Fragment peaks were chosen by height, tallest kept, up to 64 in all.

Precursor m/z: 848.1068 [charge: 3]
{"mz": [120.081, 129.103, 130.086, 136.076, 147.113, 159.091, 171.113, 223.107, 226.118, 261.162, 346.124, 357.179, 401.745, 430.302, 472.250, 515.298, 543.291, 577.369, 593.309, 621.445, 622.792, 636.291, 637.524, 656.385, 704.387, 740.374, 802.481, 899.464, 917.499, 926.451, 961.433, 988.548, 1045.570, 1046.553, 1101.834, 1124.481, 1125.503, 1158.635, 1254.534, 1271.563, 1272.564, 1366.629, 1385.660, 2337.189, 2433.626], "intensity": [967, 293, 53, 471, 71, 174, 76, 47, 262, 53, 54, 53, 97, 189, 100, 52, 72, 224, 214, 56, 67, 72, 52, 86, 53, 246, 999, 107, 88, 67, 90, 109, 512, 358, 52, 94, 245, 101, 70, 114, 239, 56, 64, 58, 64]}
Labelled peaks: 147.113 y1, 430.302 y4, 577.369 y5, 802.481 y7, 401.745 y7²⁺, 917.499 y8, 988.548 y9, 1045.570 y10, 1158.635 y11, 346.124 b3, 961.433 b8, 1271.563 b10, 636.291 b10²⁺, 129.103 y1-H2O, 130.086 y1-NH3, 1254.534 b10-NH3, 1366.629 b11-H2O, 740.374 b12-H2O²⁺, 171.113 internal-LG, 226.118 internal-PQ, 357.179 internal-LGAD, 543.291 internal-PQFGL, 120.081 Imm-F, 136.076 Imm-Y, 159.091 Imm-W
Shortlist:
- ESEWKGPFYFILGADPQFGLIK	99%
Modified residues: none
Molecular formula: C124H176N26O32
Theoretical neutral mass: 2541.2944 Da
Mass error: +1.6 ppm
Species: Homo sapiens
Neutral mass: 2541.299 Da
Residues the ladder does not order: E1-E3, W4-F8, Y9-F10, P16-Q17, G19-I21

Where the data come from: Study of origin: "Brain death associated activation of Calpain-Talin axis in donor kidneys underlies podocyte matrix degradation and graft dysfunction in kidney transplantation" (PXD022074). Sample origin: Homo sapiens. The study asks whether proteolytic degradation of podocyte cytoskeletal proteins in kidneys donated after brain death relates to post-transplant graft dysfunction. Pooled donor kidney biopsies from suboptimal and good outcome groups were separated by SDS-PAGE, and gel lanes were cut into slices for protein topography and migration analysis (PROTOMAP). Each pool was run in two aliquot lanes. Conditions of this sample: run type: fraction series; material: kidney cortex biopsy, pooled; fraction: gel slice 17. The digest was prepared with trypsin. Instrument of acquisition: Q Exactive HF.